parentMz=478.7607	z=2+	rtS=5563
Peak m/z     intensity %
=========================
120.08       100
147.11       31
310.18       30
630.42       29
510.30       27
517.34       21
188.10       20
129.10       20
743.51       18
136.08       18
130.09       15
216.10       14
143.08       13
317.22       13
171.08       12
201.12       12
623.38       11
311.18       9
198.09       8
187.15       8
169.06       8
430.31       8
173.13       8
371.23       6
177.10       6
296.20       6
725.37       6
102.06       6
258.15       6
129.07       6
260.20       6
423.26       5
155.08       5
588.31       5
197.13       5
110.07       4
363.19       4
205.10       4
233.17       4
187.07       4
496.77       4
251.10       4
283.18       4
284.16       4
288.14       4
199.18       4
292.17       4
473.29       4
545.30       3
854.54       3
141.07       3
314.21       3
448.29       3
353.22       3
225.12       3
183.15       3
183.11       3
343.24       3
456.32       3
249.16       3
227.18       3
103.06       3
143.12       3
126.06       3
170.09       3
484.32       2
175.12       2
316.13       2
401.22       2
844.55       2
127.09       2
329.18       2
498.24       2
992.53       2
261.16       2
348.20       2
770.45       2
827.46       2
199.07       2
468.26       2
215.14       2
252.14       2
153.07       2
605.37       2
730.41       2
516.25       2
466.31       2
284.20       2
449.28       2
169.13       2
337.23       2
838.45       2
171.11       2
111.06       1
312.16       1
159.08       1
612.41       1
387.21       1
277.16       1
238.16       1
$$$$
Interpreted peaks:
y(1) +K 147.11
y(2) +Y 310.18
y(3) +L 423.26
y(4) +S 510.30
y(5) +L 623.38
y(6) +F 770.45
y(7) +G 827.46
b(2) +EG 187.07
y(1)-H2O 129.10
y(1)-NH3 130.09
y(2)-H2O 292.17
y(5)-H2O 605.37
b(2)-H2O 169.06
b(3)-H2O 316.13
b(5)-H2O 516.25
a(1) 102.06
a(2) 159.08
internal LSL-H2O 296.20
internal LSL 314.21
F immonium 120.08
Y immonium 136.08
Possible sequences:
  EGFLSLYK, probability 99%
Modified residues: none
Chemical formula: C46H69N9O13
Theoretical neutral mass: 955.5015 Da
Mass error: +5.6 ppm
Matched intensity: 44%
Bonds covered: 7 of 7
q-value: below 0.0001
Protein match: Mitochondrial thiamine pyrophosphate carrier 1 (SFC1, A0A1D8PNY6)
Position in protein: 62-69
Organism: Candida albicans
Order not fixed by the main ion series: none

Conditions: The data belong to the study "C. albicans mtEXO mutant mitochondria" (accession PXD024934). Source organism: Candida albicans. Experimental condition: material: isolated mitochondria; extract: FASP trypsin digest. Proteolytic enzyme: trypsin. Spectra were acquired by HCD fragmentation; the instrument was LTQ Orbitrap Elite.